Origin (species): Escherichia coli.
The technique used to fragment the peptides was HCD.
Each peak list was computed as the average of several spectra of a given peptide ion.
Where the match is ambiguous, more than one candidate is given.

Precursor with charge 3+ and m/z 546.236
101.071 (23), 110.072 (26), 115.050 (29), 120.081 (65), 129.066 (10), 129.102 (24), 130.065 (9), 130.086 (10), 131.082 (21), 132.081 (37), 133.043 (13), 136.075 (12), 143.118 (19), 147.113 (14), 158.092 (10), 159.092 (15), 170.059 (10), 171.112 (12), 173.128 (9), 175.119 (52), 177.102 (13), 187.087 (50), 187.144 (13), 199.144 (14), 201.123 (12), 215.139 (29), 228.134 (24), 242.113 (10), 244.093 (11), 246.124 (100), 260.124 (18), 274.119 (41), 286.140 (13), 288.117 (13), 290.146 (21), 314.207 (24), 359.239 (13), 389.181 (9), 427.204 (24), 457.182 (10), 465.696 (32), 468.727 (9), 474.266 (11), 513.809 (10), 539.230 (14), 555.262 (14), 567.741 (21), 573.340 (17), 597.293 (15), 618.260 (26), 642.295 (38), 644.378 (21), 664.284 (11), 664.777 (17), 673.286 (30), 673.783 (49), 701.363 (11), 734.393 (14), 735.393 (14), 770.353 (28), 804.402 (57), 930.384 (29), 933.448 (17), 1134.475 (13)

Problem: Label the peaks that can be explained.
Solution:
y(1)	175.12
y(2)	290.15
y(3)	427.20
y(4)	555.26
y(5)	642.30
y(6)	770.35
y(7)	930.38
y(7) 2+	465.70
y(8) 2+	539.23
y(9)	1134.48
y(9) 2+	567.74
y(10) 2+	618.26
b(2)	274.12
y(1)-NH3	158.09
y(7)-NH3 2+	457.18
y(11)-H2O 2+	673.29
y(11)-NH3 2+	673.78
a(2)	246.12
immonium Q	101.07
immonium H	110.07
immonium F	120.08
immonium C(cam)	133.04
immonium W	159.09

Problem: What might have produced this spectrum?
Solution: SWQTGFC(cam)QSQHDR, probability 0.99

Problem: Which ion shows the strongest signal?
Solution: m/z 246.124 is identified as a(2), representing the first 2 residues (SW), charge 1+, minus CO.

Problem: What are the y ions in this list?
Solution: y1, y2, y3, y4, y5, y6, y7, y8, y9 and y10.

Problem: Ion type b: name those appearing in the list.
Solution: b2.

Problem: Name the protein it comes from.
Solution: Ribonuclease I (rna, P21338), residues 42 to 54.